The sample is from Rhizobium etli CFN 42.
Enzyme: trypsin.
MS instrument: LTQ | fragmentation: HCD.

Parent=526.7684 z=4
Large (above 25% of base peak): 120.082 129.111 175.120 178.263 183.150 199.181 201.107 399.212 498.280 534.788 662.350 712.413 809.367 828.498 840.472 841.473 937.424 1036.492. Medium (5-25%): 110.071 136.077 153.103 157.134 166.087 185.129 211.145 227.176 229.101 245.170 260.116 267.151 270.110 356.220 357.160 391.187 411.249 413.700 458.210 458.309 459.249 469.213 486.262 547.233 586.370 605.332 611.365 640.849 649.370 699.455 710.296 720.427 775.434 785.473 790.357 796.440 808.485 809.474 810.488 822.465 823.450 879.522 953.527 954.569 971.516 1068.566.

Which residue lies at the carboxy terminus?
R (arginine).

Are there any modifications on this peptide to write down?
No.

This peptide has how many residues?
Its length is 17 residues.

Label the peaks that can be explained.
{"y1": 175.120, "y3": 399.212, "y4": 498.280, "y5": 611.365, "y6": 712.413, "y7": 840.472, "y8": 971.516, "y8++": 486.262, "y9": 1068.566, "y9++": 534.788, "b4": 547.233, "b5": 710.296, "b6": 809.367, "b7": 937.424, "b7++": 469.213, "b8": 1036.492, "y7-H2O": 822.465, "y7-NH3": 823.450, "a2": 267.151, "internal-PM-CO": 201.107, "internal-PM": 229.101, "internal-PMQ": 357.160, "internal-PMQT": 458.210, "immonium H": 110.071, "immonium F": 120.082, "immonium Y": 136.077}

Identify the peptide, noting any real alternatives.
FFDHYVQVPMQTLVSHR (very strong)